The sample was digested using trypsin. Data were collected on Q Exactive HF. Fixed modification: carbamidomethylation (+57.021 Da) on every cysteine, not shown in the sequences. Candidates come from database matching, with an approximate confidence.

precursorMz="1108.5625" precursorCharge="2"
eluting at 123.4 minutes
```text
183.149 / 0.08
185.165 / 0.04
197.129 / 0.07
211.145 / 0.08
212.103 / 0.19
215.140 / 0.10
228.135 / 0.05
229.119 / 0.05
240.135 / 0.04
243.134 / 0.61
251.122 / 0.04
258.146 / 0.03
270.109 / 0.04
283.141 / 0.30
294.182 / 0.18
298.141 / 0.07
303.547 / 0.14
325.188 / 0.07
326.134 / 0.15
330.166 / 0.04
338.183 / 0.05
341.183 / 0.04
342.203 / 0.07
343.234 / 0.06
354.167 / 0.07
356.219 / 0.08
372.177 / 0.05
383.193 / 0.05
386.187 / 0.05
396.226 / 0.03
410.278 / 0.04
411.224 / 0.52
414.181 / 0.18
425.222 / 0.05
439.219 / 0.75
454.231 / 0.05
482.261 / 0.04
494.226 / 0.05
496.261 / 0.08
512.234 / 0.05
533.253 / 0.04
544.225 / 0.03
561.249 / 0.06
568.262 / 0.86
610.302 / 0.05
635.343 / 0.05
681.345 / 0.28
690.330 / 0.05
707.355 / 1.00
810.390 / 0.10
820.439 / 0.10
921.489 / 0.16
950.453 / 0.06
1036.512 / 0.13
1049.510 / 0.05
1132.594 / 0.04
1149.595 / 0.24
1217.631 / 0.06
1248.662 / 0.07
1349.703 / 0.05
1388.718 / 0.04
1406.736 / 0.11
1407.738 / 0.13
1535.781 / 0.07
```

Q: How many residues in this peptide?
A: The peptide is 20 residues long.

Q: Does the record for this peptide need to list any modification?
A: Yes. To report: cyclisation to pyroglutamate on the N-terminus.

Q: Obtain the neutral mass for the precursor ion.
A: Computed: 2215.110 Da. Method: (m/z − 1.00728) × 2.

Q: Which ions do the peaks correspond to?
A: 294.182: y2 +FK, 425.222: y3 +M, 496.261: y4 +A, 610.302: y5 +N, 707.355: y6 +P, 820.439: y7 +L, 921.489: y8 +T, 1036.512: y9 +D, 1149.595: y10 +L, 1248.662: y11 +V, 1349.703: y12 +T, 1406.736: y13 +G, 1535.781: y14 +E, 326.134: b3 +(-17.03)-QDV, 439.219: b4 +I, 568.262: b5 +E, 681.345: b6 +L, 810.390: b7 +E, 690.330: y6-17, 1388.718: y13-18, 950.453: b9-18, 1049.510: b10-18, 298.141: a3, 411.224: a4, 183.149: internal LP-28, 197.129: internal TL-18, 211.145: internal LP, 212.103: internal PN, 215.140: internal TL, 229.119: internal LD, 240.135: internal GTV-18, 243.134: internal IE, 258.146: internal GTV, 283.141: internal PNA, 325.188: internal LPN, 330.166: internal LDT, 342.203: internal VIE, 354.167: internal ELE-18, 356.219: internal IEL, 372.177: internal ELE, 396.226: internal LPNA, 414.181: internal PNAM, 561.249: internal PNAMF, 1407.738: y13 13C

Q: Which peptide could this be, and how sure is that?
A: (-17.03)-QDVIELEGTVLDTLPNAMFK
Confidence: very high
Also possible: none close

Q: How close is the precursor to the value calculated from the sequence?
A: theoretical_mz=1108.5614; error=+1.0 ppm.